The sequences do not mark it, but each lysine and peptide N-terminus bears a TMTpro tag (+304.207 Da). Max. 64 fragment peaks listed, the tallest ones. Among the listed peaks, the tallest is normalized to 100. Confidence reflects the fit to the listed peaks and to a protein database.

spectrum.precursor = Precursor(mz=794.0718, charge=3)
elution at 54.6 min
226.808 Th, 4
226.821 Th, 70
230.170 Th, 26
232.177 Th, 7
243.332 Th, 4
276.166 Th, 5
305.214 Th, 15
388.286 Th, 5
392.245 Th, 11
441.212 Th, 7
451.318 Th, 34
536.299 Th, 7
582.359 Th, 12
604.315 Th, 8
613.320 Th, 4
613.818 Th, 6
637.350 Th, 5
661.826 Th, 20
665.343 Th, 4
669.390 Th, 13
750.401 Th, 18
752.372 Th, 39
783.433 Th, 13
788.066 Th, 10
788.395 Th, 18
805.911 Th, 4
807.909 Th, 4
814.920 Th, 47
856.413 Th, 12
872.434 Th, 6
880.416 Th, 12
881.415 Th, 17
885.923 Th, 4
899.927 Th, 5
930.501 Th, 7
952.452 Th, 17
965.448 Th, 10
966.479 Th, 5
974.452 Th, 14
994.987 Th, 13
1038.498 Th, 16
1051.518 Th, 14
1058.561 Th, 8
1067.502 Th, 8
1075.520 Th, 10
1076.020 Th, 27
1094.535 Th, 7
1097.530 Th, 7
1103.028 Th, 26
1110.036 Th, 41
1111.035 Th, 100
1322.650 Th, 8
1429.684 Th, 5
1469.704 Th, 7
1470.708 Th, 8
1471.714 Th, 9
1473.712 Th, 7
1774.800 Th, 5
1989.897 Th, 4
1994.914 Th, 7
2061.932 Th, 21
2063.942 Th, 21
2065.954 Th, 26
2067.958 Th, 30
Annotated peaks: 305.214 tag ion; 392.245 b1; 451.318 y1; 536.299 b3; 582.359 y2; 604.315 b9²⁺; 637.350 b4; 661.826 b10²⁺; 665.343 y8²⁺; 669.390 y3; 750.401 y10²⁺; 752.372 b5; 783.433 y4; 788.066 prec-H2O³⁺; 788.395 prec-NH3³⁺; 805.911 y11-H2O²⁺; 814.920 y11²⁺; 856.413 b13²⁺; 872.434 y12²⁺; 881.415 b6; 899.927 b14²⁺; 930.501 y5; 952.452 b7; 965.448 b15²⁺; 966.479 y14²⁺; 994.987 y15²⁺; 1051.518 b8; 1058.561 y6; 1322.650 b10
Ranking:
  SGSTDQ(+0.98)AVRDQFNSMK	99%
Calculated monoisotopic mass: 2379.1986 Da
Error: -2.1 ppm
Cleavages seen: 15 of 15
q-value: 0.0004
Order taken from the database: none

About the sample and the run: Digestion enzyme: trypsin. The data come from Orbitrap Fusion Lumos.